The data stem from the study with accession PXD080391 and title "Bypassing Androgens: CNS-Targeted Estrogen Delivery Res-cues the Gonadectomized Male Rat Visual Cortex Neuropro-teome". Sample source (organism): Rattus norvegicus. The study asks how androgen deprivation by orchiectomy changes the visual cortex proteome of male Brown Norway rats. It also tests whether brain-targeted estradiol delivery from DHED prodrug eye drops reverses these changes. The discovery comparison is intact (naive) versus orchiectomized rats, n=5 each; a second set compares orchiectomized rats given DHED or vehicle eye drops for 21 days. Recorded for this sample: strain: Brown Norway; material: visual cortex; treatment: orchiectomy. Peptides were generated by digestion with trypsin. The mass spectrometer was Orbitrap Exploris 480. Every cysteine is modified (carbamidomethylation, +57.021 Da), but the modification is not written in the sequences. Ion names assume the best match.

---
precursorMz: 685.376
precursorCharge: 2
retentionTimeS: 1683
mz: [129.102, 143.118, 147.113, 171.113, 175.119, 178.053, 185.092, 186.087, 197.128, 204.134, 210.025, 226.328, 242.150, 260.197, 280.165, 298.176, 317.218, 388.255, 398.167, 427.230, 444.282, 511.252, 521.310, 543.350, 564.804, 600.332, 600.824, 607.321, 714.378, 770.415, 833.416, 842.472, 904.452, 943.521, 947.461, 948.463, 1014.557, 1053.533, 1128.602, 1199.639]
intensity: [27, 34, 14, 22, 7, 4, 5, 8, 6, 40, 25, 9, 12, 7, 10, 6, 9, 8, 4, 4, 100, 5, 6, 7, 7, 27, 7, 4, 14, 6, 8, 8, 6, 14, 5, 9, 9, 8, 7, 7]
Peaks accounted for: {"y1 +K": 147.113, "y2 +G": 204.134, "y3 +I": 317.218, "y4 +A": 388.255, "y6 +PD": 600.332, "y7 +N": 714.378, "y8 +K": 842.472, "y9 +T": 943.521, "y10 +A": 1014.557, "y11 +N": 1128.602, "y11²⁺": 564.804, "y12 +A": 1199.639, "b2 +GI": 171.113, "b3 +A": 242.150, "b5 +NA": 427.230, "b8 +TKN": 770.415, "b11 +PDA": 1053.533, "y1-H2O": 129.102, "b6-NH3": 511.252, "a2": 143.118, "internal AN": 186.087, "internal NPDA": 398.167}
Candidate sequences: {"GIANATKNPDAIGK": 0.99}
Modifications: none; Formula: C58H100N18O20; Intensity explained: 56%; Cleavages seen: 11 of 13; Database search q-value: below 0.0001; Precursor neutral mass: 1368.737 Da